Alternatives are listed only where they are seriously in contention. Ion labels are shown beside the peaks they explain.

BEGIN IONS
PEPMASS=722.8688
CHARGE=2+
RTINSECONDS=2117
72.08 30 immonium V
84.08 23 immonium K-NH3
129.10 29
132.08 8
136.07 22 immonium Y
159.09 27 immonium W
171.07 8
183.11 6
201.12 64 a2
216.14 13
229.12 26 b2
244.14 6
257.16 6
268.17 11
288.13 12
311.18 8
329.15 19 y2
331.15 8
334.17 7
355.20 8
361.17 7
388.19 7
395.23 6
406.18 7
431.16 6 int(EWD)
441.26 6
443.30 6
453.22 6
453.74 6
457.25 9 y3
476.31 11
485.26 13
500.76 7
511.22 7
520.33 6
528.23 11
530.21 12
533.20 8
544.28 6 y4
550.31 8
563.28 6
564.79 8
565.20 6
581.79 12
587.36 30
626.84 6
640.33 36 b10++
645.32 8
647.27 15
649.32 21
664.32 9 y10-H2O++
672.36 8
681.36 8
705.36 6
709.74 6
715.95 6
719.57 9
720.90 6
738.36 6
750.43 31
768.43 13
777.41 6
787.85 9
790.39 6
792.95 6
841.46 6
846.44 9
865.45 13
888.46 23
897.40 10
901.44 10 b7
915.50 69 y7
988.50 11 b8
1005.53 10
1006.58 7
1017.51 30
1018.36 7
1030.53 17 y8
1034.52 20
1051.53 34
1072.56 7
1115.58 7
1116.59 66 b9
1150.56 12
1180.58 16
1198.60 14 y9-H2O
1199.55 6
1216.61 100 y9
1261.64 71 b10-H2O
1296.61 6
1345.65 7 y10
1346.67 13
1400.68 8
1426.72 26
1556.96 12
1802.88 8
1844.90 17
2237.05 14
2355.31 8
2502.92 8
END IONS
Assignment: VEWDSRKSKYF, probability 0.99
Modified residues: none
Monoisotopic mass: 1443.7147 Da
Intensity explained: 43%
Backbone bonds with an ion: 8 of 10

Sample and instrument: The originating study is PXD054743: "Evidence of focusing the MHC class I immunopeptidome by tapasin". The sample is from Homo sapiens. Recorded for this sample: strain: LCL 721.220; material: B-lymphoblast cell line; genotype: HLA-B*44:02 with tapasin; extract: MHC class I immunoaffinity purified peptides, acid eluted; fraction: 6. Take into account that no protease digestion was applied to these peptides. Spectra were acquired on TripleTOF 5600.